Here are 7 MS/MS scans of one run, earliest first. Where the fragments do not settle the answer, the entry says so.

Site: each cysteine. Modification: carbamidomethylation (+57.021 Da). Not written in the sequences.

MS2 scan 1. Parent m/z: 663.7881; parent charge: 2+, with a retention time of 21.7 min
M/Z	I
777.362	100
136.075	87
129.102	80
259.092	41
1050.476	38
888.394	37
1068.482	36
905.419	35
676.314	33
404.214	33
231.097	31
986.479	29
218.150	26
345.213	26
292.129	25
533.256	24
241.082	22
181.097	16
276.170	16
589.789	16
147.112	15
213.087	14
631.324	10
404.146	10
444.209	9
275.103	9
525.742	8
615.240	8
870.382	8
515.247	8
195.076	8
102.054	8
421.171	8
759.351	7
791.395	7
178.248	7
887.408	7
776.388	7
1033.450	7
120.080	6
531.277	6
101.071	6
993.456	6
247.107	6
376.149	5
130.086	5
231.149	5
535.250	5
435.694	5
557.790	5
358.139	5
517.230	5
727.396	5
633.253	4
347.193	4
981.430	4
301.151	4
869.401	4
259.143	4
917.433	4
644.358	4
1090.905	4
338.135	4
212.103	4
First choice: EEYQTE[Methyl]EGEAK
Posterior probability: 90%
Could also be: none
Mass error: -0.5 ppm
Matched intensity: 73%
Taxon: Prevotella intermedia
Observed mass: 1325.562 Da
Peak assignments:
y1 147.112
y2 218.150
y3 347.193
y4 404.214
y5 533.256
y6 676.314
y7 777.362
y8 905.419
y9 1068.482
b2 259.092
y1-18 129.102
y1-17 130.086
y5-18 515.247
y7-18 759.351
y8-18 887.408
y8-17 888.394
y8-18(2+) 444.209
y9-18 1050.476
y9-18(2+) 525.742
b2-18 241.082
b3-18 404.146
b5-18 633.253
a1 102.054
a2 231.097
internal YQ 292.129
internal EYQ 421.171
Imm-Q 101.071
Imm-Y 136.075

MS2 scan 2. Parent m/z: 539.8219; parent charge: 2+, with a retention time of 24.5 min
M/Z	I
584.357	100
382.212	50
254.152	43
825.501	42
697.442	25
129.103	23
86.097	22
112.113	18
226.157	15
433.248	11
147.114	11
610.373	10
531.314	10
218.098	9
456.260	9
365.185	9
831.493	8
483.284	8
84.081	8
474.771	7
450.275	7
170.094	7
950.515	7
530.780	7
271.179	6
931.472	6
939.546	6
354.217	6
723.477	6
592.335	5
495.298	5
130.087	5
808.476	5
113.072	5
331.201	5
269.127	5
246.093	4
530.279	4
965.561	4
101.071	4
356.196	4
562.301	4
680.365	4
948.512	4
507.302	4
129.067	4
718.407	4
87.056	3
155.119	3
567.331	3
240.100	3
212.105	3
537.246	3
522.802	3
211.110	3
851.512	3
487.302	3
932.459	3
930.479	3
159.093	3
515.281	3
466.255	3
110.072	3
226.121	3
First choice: [Delta:H(2)C(2)]-INQIPRPSK
Posterior probability: 45%
Could also be: none
Observed mass: 1077.629 Da
Peak assignments:
y1 147.114
y3 331.201
y4 487.302
y5 584.357
y6 697.442
y7 825.501
y8 939.546
b2 254.152
b3 382.212
b4 495.298
y1-18 129.103
y1-17 130.087
y5-17 567.331
y7-17 808.476
b3-17 365.185
a1 112.113
a2 226.157
a3 354.217
parent-17(2+) 531.314
internal NQI 356.196
Imm-K-17 84.081
Imm-L/I 86.097
Imm-N 87.056
Imm-Q 101.071

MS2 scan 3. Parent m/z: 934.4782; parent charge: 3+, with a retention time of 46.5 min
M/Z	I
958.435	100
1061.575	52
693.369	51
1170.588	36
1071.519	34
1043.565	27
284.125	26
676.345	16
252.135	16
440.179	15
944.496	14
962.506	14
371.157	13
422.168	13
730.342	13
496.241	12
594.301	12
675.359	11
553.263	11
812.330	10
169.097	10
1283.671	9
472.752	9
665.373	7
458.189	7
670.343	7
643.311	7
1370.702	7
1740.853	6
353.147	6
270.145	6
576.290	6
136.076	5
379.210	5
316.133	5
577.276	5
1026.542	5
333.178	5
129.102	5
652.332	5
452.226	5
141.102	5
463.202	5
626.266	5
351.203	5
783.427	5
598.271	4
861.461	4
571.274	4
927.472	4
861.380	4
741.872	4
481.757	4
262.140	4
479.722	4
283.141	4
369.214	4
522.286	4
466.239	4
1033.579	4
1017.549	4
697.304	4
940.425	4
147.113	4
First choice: QLHSQVPATVPAN[Deamidated]SSIVLPMSFYADK
Posterior probability: 90%
Could also be: none
Mass error: +0.8 ppm
Matched intensity: 86%
Observed mass: 2800.413 Da
Peak assignments:
y1 147.113
y2 262.140
y3 333.178
y4 496.241
y5 643.311
y6 730.342
y7 861.380
y8 958.435
y8(2+) 479.722
y9 1071.519
y10 1170.588
y11 1283.671
y12 1370.702
y16 1740.853
b3 379.210
b4 466.239
b5 594.301
b6 693.369
b8 861.461
b9 962.506
b9(2+) 481.757
b10 1061.575
y1-18 129.102
y8-18 940.425
b5-18 576.290
b5-17 577.276
b6-18 675.359
b6-17 676.345
b9-18 944.496
b9-18(2+) 472.752
b10-18 1043.565
b10-18(2+) 522.286
a6 665.373
a10 1033.579
internal PA-28 141.102
internal PA 169.097
internal PAT-18 252.135
internal PAT 270.145
internal PAN[Deamidated] 284.125
internal PMS 316.133
internal VPAT 369.214
internal PAN[Deamidated]S 371.157
internal HSQV 452.226
internal PAN[Deamidated]SS 458.189
internal PMSF 463.202
internal PAN[Deamidated]SSI 571.274
internal PMSFY 626.266
internal PMSFYA 697.304
Imm-Y 136.076

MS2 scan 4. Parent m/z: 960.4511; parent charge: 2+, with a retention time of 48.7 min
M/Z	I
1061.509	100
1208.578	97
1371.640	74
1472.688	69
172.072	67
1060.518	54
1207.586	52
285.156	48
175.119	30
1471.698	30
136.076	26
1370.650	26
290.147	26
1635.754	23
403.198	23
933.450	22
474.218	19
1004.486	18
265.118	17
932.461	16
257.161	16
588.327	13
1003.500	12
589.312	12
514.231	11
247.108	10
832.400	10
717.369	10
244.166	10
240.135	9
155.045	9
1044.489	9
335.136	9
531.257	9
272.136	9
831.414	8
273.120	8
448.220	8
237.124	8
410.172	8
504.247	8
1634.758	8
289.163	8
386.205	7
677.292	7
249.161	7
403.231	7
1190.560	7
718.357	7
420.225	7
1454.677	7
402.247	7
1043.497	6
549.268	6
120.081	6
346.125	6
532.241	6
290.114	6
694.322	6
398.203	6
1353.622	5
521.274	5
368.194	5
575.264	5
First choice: GNLYTYFGATNEWIN[Deamidated]R
Posterior probability: 70%
Could also be: GNLYTYFGATN[Deamidated]EWINR (prob. 20%)
Too few site-determining ions to place the modification firmly.
Observed mass: 1918.888 Da
Peak assignments for the leading candidate:
y1 175.119
y2 290.147
y3 403.231
y4 589.312
y5 718.357
y6 832.400
y7 933.450
y8 1004.486
y9 1061.509
y9(2+) 531.257
y10 1208.578
y11 1371.640
y12 1472.688
y13 1635.754
b2 172.072
b3 285.156
b4 448.220
b5 549.268
y2-18 272.136
y2-17 273.120
y3-17 386.205
y9-18 1043.497
y9-17 1044.489
y10-18 1190.560
y11-18 1353.622
y12-18 1454.677
b2-17 155.045
b5-17 532.241
b6-18 694.322
a3 257.161
a4 420.225
a5 521.274
internal YT-28 237.124
internal YT-18 247.108
internal YT 265.118
Imm-F 120.081
Imm-Y 136.076

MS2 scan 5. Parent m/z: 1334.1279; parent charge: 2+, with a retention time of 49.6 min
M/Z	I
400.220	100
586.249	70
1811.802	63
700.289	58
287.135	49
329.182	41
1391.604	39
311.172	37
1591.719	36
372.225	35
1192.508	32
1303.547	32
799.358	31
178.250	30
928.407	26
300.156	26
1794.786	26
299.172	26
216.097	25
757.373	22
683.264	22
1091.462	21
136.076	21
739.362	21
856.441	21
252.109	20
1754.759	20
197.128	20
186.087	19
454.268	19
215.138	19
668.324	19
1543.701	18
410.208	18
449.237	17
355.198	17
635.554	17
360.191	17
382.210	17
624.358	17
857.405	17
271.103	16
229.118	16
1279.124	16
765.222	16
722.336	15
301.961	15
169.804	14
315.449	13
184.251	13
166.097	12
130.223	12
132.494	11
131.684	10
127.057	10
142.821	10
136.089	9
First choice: LTNALDEVGYSIAQTYEVNHTEEA
Posterior probability: 75%
Could also be: none
Observed mass: 2666.241 Da
Peak assignments:
y5 586.249
y6 700.289
y7 799.358
y8 928.407
y9 1091.462
y10 1192.508
y12 1391.604
y14 1591.719
y16 1811.802
b2 215.138
b3 329.182
b4 400.220
b7 757.373
b8 856.441
y6-17 683.264
y11-17 1303.547
y16-17 1794.786
b2-18 197.128
b3-18 311.172
b4-18 382.210
b7-18 739.362
a4 372.225
internal NA 186.087
internal TN 216.097
internal LD 229.118
internal NH 252.109
internal TNA 287.135
internal NAL 299.172
internal ALD 300.156
Imm-Y 136.076

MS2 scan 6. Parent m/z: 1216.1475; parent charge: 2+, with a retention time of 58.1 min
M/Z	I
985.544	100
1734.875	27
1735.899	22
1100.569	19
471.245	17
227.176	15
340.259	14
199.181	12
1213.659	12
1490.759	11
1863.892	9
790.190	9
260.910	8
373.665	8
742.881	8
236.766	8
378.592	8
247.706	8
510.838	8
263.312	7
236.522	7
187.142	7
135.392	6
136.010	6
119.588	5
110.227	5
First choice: ILILDEPFNYLDPSSQINIAR
Posterior probability: 90%
Could also be: none
Mass error: +0.4 ppm
Matched intensity: 62%
Observed mass: 2430.280 Da
Peak assignments:
y9 985.544
y10 1100.569
y11 1213.659
y13 1490.759
y15 1734.875
b2 227.176
b3 340.259
a2 199.181
internal ILDE 471.245

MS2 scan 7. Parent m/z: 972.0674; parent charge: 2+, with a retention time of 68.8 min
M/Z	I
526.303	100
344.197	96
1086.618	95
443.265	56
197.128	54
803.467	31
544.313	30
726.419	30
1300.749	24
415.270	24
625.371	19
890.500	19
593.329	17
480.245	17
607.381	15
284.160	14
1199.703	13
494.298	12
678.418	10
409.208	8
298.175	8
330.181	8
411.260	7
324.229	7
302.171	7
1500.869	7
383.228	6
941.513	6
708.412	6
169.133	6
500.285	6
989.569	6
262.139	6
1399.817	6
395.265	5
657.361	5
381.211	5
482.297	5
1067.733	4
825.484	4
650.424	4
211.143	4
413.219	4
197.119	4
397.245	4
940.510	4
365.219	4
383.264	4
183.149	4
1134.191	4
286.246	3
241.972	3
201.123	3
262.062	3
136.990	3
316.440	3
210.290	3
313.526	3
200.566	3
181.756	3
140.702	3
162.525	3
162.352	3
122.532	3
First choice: [Delta:H(2)C(2)]-IGFVTVTLPVSPIIAFDK
Posterior probability: 90%
Could also be: none
Mass error: +1.2 ppm
Matched intensity: 86%
Observed mass: 1942.120 Da
Peak assignments:
y2 262.139
y3 409.208
y4 480.245
y5 593.329
y7 803.467
y8 890.500
y9 989.569
y10 1086.618
y11 1199.703
y12 1300.749
y13 1399.817
y14 1500.869
b2 197.128
b3 344.197
b4 443.265
b5 544.313
b5-18 526.303
b6-18 625.371
b7-18 726.419
a2 169.133
a4 415.270
internal LP-28 183.149
internal VT 201.123
internal LP 211.143
internal PVS 284.160
internal SPI 298.175
internal TVT 302.171
internal PII 324.229
internal PVSP 381.211
internal PIIA 395.265
internal LPVS 397.245
internal VTLP 411.260
internal PVSPI 494.298
internal PVSPII 607.381
internal PIIAFD 657.361

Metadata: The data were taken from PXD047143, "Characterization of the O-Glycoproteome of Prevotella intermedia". Sample: Prevotella intermedia ATCC 25611 = DSM 20706. Recorded for this sample: strain: ATCC 25611. The digestion used trypsin. The mass spectrometer used for acquisition was Orbitrap Fusion Lumos.